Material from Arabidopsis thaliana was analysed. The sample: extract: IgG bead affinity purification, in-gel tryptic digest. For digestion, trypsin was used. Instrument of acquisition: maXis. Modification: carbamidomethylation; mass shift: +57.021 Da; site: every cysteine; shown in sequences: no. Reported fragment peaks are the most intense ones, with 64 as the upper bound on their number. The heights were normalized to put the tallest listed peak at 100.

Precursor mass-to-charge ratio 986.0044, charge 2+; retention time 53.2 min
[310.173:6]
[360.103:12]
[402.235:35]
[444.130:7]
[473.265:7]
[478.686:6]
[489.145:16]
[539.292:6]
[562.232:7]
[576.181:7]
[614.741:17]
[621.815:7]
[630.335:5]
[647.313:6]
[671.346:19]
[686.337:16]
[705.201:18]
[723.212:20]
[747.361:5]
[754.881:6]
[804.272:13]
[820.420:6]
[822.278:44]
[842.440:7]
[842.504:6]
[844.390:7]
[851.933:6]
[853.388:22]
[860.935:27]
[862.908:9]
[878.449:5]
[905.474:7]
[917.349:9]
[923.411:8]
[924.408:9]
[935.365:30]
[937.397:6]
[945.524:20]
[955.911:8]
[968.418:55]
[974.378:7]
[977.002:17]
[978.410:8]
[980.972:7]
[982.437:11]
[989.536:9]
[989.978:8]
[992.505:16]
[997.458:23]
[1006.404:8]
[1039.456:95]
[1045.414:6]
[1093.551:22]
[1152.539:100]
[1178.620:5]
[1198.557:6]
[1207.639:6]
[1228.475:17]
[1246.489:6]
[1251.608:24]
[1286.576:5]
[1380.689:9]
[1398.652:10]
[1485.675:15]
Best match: IFTTQSSLTSADFGLPGTK
Confidence: 90%
Alternative assignments: none
Mods: none | Molecular formula: C88H139N21O30 | Explained intensity: 13%
Peak assignments:
[310.173:6] "unassigned"
[360.103:12] "unassigned"
[402.235:35] "y4"
[444.130:7] "unassigned"
[473.265:7] "unassigned"
[478.686:6] "unassigned"
[489.145:16] "unassigned"
[539.292:6] "unassigned"
[562.232:7] "unassigned"
[576.181:7] "unassigned"
[614.741:17] "unassigned"
[621.815:7] "unassigned"
[630.335:5] "unassigned"
[647.313:6] "unassigned"
[671.346:19] "unassigned"
[686.337:16] "unassigned"
[705.201:18] "unassigned"
[723.212:20] "unassigned"
[747.361:5] "b7-H2O"
[754.881:6] "y15^2"
[804.272:13] "unassigned"
[820.420:6] "unassigned"
[822.278:44] "unassigned"
[842.440:7] "unassigned"
[842.504:6] "unassigned"
[844.390:7] "unassigned"
[851.933:6] "unassigned"
[853.388:22] "unassigned"
[860.935:27] "unassigned"
[862.908:9] "unassigned"
[878.449:5] "b8"
[905.474:7] "y9"
[917.349:9] "unassigned"
[923.411:8] "unassigned"
[924.408:9] "unassigned"
[935.365:30] "unassigned"
[937.397:6] "unassigned"
[945.524:20] "unassigned"
[955.911:8] "unassigned"
[968.418:55] "unassigned"
[974.378:7] "unassigned"
[977.002:17] "parent-H2O^2"
[978.410:8] "unassigned"
[980.972:7] "unassigned"
[982.437:11] "unassigned"
[989.536:9] "unassigned"
[989.978:8] "unassigned"
[992.505:16] "y10"
[997.458:23] "unassigned"
[1006.404:8] "unassigned"
[1039.456:95] "unassigned"
[1045.414:6] "unassigned"
[1093.551:22] "y11"
[1152.539:100] "unassigned"
[1178.620:5] "unassigned"
[1198.557:6] "unassigned"
[1207.639:6] "unassigned"
[1228.475:17] "unassigned"
[1246.489:6] "unassigned"
[1251.608:24] "unassigned"
[1286.576:5] "unassigned"
[1380.689:9] "y14"
[1398.652:10] "unassigned"
[1485.675:15] "unassigned"